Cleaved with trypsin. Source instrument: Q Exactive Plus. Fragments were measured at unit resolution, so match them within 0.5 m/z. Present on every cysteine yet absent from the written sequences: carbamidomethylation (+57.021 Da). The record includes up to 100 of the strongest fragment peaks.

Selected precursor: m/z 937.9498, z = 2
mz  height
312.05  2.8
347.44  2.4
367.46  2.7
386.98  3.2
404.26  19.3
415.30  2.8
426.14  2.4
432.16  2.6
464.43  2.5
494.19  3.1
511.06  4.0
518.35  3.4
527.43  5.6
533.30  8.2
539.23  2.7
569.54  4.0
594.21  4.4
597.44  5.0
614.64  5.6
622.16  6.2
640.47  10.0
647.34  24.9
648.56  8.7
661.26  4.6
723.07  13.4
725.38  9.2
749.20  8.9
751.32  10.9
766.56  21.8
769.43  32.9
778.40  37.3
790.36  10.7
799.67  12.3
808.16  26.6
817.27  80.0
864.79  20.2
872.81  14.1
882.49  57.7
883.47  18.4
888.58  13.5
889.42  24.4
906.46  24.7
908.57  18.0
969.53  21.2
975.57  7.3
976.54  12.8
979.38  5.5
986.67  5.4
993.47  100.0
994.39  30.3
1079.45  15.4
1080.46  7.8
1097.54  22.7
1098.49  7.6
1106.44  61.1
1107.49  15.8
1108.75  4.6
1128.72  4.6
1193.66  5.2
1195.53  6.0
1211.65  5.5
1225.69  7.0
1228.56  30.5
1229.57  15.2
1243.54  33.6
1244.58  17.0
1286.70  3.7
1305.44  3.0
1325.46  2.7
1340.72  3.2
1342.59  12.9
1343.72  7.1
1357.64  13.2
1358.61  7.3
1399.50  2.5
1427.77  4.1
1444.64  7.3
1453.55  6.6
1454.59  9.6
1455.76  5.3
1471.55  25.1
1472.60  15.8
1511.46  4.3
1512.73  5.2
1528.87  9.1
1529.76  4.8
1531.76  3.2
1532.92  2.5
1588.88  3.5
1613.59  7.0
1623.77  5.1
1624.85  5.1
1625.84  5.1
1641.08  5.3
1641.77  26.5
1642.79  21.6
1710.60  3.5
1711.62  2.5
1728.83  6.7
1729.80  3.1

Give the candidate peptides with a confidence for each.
{"LETSSNHLSQMNEGISK": "99%"}

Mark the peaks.
404.26: y4, 518.35: b5, 533.30: y5, 647.34: y6, 723.07: y13++, 751.32: b7-H2O, 766.56: y14++, 769.43: b7, 778.40: y7, 817.27: y15++, 882.49: b8, 883.47: b8 isotope, 889.42: y8-NH3, 906.46: y8, 969.53: b9, 976.54: y9-NH3, 993.47: y9, 994.39: y9 isotope, 1079.45: b10-H2O, 1097.54: b10, 1098.49: b10 isotope, 1106.44: y10, 1107.49: y10 isotope, 1211.65: b11-NH3, 1225.69: y11-H2O, 1228.56: b11, 1229.57: b11 isotope, 1243.54: y11, 1244.58: y11 isotope, 1340.72: y12-NH3, 1342.59: b12, 1343.72: b12 isotope, 1357.64: y12, 1358.61: y12 isotope, 1427.77: y13-NH3, 1444.64: y13, 1453.55: b13-H2O, 1454.59: b13-NH3, 1455.76: b13-NH3 isotope, 1471.55: b13, 1472.60: b13 isotope, 1531.76: y14, 1532.92: y14 isotope, 1623.77: b15-H2O, 1641.77: b15, 1642.79: b15 isotope, 1728.83: b16, 1729.80: b16 isotope

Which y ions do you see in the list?
y4, y5, y6, y7, y8, y9, y10, y11, y12, y13, y14 and y15.